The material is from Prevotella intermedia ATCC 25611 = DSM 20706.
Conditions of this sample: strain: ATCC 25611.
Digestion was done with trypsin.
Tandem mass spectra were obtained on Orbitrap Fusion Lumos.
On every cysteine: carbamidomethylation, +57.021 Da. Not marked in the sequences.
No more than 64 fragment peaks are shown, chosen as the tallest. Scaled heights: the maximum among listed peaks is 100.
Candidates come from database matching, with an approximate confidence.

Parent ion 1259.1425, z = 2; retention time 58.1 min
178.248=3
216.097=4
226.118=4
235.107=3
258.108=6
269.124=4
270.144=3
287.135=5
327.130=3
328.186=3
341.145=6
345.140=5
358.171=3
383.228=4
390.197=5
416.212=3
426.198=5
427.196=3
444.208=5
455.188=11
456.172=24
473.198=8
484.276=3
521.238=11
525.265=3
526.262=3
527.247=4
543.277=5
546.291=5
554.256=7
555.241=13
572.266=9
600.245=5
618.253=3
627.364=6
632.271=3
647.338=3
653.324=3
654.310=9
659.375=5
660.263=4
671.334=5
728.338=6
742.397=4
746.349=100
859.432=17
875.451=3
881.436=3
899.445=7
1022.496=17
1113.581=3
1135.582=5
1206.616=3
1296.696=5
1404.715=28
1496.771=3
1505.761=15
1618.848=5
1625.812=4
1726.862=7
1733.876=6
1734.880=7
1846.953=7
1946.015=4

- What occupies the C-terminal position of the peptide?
  The residue is lysine (K).

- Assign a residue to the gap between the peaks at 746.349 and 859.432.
  The difference is 113.083, which corresponds to leucine or isoleucine (L/I), residue mass 113.084.

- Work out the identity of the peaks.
  b_2 = 216.097; internal PQ = 226.118; internal AAD = 258.108; b_3-H2O = 269.124; internal PTA = 270.144; b_3 = 287.135; internal VLD = 328.186; b_4-NH3 = 341.145; internal SAAD = 345.140; b_4 = 358.171; internal PTAI = 383.228; y_4 = 390.197; b_5-H2O = 455.188; b_5-NH3 = 456.172; b_5 = 473.198; y_5 = 521.238; internal PTAIY = 546.291; b_6-H2O = 554.256; b_6-NH3 = 555.241; b_6 = 572.266; internal PQMGGE = 600.245; y_6-NH3 = 632.271; b_7-H2O = 653.324; b_7-NH3 = 654.310; internal PTAIYL = 659.375; b_7 = 671.334; y_7-H2O = 728.338; y_7 = 746.349; y_8 = 859.432; b_9-H2O = 881.436; b_9 = 899.445; y_9 = 1022.496; b_11 = 1113.581; y_10 = 1135.582; y_11 = 1206.616; y_13 = 1404.715; y_14 = 1505.761; y_15 = 1618.848; y_16 = 1733.876; y_16 iso1 = 1734.880; y_17 = 1846.953; y_18 = 1946.015

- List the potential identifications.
  QSAADVVLDITPTAIYLPQMGGEK, probability 99%
Probably co-isolated: DFQEGTLTEAEAQELIDHIVMK [z=2] - y_5 = 627.364; y_11 = 1296.696; y_13 = 1496.771; y_14 = 1625.812; y_15 = 1726.862